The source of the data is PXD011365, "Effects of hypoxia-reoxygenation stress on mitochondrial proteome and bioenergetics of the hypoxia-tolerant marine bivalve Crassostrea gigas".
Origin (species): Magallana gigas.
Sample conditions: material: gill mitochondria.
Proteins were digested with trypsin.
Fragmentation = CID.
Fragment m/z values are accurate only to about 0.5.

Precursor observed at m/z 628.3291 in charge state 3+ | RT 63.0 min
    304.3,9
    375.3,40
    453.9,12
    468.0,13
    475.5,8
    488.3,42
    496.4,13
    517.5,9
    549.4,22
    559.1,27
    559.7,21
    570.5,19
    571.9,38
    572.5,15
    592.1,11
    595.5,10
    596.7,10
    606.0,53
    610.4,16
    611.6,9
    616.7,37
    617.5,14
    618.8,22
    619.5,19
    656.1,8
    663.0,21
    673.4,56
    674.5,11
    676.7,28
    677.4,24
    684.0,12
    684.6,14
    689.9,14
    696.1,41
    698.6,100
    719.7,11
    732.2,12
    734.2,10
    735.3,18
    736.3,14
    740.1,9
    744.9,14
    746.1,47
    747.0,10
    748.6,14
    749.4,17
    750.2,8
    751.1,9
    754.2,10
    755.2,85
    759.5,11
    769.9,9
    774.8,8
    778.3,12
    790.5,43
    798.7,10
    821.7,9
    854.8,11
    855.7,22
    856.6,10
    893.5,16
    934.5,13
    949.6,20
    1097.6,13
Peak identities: {"y2": 304.3, "y3": 375.3, "b8^2+": 468.0, "y8^2+": 475.5, "y4": 488.3, "b9^2+": 549.4, "b10^2+": 606.0, "b11^2+": 663.0, "y6": 673.4, "y6 M+1": 674.5, "b12^2+": 698.6, "b13-H2O^2+": 746.1, "b13^2+": 755.2, "b14^2+": 790.5, "y13^2+": 798.7, "b8": 934.5, "y8": 949.6, "b9": 1097.6}
Interpretation: ATDVDRYIYLNALAER
Match confidence: 0.99
Modified residues: none; Elemental formula: C83H131N23O27; Theoretical neutral mass: 1881.9585 Da; Mass error: +3.7 ppm; Explained intensity: 46%